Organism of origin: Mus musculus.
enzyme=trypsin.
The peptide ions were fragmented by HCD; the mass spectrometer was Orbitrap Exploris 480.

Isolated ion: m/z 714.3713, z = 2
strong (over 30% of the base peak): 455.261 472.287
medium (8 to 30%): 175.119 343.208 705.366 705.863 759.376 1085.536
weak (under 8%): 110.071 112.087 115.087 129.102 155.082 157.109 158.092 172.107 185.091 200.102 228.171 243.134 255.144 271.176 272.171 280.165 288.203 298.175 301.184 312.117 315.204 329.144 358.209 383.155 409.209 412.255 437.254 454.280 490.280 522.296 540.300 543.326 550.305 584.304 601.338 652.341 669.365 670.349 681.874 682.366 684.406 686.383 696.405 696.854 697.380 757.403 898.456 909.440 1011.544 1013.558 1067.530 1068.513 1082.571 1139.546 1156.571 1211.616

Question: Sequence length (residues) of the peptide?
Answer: 13 residues.

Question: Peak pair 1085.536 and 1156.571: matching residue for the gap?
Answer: Measured gap 71.035 versus residue mass 71.037: a match to alanine (A).

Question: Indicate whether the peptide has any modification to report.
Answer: No, there is none to report.

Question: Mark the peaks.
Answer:
y1: 175.119
y2: 272.171
y3: 343.208
y7: 759.376
y10 2+: 550.305
b2: 200.102
b3: 329.144
b6: 669.365
b10: 1085.536
b11: 1156.571
y1-H2O: 157.109
y1-NH3: 158.092
y2-NH3: 255.144
y8-NH3: 898.456
y10-NH3: 1082.571
y11-NH3: 1211.616
b3-NH3: 312.117
b4-NH3: 383.155
b6-NH3: 652.341
b10-H2O: 1067.530
b10-NH3: 1068.513
b11-NH3: 1139.546
a2: 172.107
precursor-H2O 2+: 705.366
precursor-NH3 2+: 705.863
imm R-NH3: 112.087

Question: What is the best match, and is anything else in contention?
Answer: QAEALRPFGDAPR
Chance of being right: 99%

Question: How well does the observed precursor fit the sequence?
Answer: The calculated value is m/z 714.3731, and the resulting error is -2.6 ppm.

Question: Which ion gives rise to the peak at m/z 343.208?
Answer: For m/z 343.208, the assignment is y3: the last 3 residues (APR), charge 1+.